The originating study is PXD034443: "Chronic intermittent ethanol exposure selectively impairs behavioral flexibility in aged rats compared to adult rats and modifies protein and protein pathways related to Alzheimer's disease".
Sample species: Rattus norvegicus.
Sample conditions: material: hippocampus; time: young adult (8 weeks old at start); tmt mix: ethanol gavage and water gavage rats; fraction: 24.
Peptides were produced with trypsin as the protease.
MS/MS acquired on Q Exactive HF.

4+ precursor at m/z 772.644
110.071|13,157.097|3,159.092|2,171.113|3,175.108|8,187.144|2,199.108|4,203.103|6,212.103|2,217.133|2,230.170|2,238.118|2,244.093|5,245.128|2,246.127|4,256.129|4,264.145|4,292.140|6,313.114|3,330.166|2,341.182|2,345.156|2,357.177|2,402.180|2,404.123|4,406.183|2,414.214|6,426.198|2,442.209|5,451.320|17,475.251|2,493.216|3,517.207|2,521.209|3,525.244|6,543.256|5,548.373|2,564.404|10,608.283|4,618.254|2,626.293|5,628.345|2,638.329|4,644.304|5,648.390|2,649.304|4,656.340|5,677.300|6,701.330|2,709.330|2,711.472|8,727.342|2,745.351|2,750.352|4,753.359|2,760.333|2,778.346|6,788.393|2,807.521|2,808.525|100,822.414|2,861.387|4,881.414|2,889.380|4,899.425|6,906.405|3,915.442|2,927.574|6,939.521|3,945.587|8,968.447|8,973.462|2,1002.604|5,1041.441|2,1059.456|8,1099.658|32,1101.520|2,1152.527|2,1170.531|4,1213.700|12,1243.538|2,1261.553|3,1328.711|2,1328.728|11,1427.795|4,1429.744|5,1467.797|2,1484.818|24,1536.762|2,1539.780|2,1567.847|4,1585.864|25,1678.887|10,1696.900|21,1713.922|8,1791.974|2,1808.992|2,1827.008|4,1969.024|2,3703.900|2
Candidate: TTPTGWTLDQC[+57.0215]IQTGVDNPGHPFIK[+304.2071] (prob. 99%)
Modified residues: carbamidomethylation on C11 and a TMTpro tag on K25
Backbone bonds with an ion: 19 of 24
Species: Rattus norvegicus
Precursor neutral mass: 3086.547 Da
Order not shown by the fragments: P3-W6, L8-D9
Identified fragments: 110.07 H immonium; 157.10 int. GV; 159.09 W immonium; 171.11 int. TP-CO; 175.11 a2+; 199.11 int. TP; 203.10 b2+; 212.10 int. NP; 217.13 int. PF-CO; 238.12 int. PTG-H2O; 244.09 int. DQ; 245.13 int. PF; 256.13 int. PTG; 292.14 int. PGH; 330.17 int. TLD; 345.16 int. TGW; 357.18 int. LDQ; 402.18 int. QC[+57.0215]I; 404.12 int. DQC[+57.0215]; 406.18 int. NPGH; 426.20 int. VDNP; 442.21 int. PTGW; 451.32 y1+; 517.21 int. LDQC[+57.0215]; 543.26 int. PTGWT; 564.40 y2+; 626.29 b6-H2O+; 644.30 b6+; 656.34 int. PTGWTL; 711.47 y3+; 727.34 b7-H2O+; 745.35 b7+; 808.53 y4+; 945.59 y5+; 973.46 b9+; 1002.60 y6+; 1099.66 y7+; 1101.52 b10+; 1213.70 y8+; 1243.54 b11-H2O+; 1261.55 b11+; 1328.73 y9+; 1427.80 y10+; 1467.80 y11-NH3+; 1484.82 y11+; 1567.85 y12-H2O+; 1585.86 y12+; 1696.90 y13-NH3+; 1713.92 y13+; 1808.99 y14-H2O+; 1827.01 y14+; 1969.02 y15-H2O+